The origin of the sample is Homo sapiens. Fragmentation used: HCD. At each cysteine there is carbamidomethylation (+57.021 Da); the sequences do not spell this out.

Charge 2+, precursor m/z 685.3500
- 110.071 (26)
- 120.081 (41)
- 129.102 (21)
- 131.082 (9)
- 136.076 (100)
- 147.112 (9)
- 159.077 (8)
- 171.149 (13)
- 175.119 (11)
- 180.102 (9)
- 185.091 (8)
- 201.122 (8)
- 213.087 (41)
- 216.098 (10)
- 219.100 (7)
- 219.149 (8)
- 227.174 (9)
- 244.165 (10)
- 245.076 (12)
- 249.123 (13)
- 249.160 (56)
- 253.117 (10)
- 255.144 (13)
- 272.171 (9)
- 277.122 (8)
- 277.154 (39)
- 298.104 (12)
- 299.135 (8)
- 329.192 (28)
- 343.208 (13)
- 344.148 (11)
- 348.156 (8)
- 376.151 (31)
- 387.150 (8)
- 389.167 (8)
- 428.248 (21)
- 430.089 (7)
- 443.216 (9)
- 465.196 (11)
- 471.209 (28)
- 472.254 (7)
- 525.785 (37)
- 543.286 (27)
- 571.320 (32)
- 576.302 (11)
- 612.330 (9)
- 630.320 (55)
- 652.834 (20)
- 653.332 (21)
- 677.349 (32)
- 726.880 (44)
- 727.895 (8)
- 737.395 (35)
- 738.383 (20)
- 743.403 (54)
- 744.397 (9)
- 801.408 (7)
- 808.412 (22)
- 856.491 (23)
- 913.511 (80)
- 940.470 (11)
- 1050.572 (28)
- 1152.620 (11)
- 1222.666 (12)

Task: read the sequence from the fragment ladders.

A precursor at m/z 685.3500 with charge 2+ means a neutral mass of 1368.685 Da.

y series, read from the C-terminus, beginning at water plus a proton (19.018):
y1 175.119: +156.101 = R
y2 272.171: +97.052 = P
y3 343.208: +71.037 = A
y4 472.254: +129.046 = E
y5 543.286: +71.032 = A
y6 630.320: +87.034 = S
y7 743.403: +113.083 = L/I
y8 856.491: +113.088 = L/I
y9 913.511: +57.020 = G
y10 1050.572: +137.061 = H
y12 1222.666: +172.094 = perhaps A + T (order unknown)
From the end of the y ladder to the whole peptide (MH+): 147.03 = M(+15.99)

That gives M[Oxidation][172.094]HGLLSAEAPR; these steps do not settle the rest. I and L are not distinguished.

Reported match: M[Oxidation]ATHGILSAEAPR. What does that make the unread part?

172.094 = AT (calculated 172.085)
The peptide's calculated mass is 1368.682 Da.

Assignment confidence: almost certain, 99%
Peak assignments: 110.071 imm H | 175.119 y1 | 255.144 y2-NH3 | 272.171 y2 | 343.208 y3 | 472.254 y4 | 525.785 y10++ | 543.286 y5 | 576.302 y11++ | 630.320 y6 | 743.403 y7 | 856.491 y8 | 913.511 y9 | 1050.572 y10 | 1222.666 y12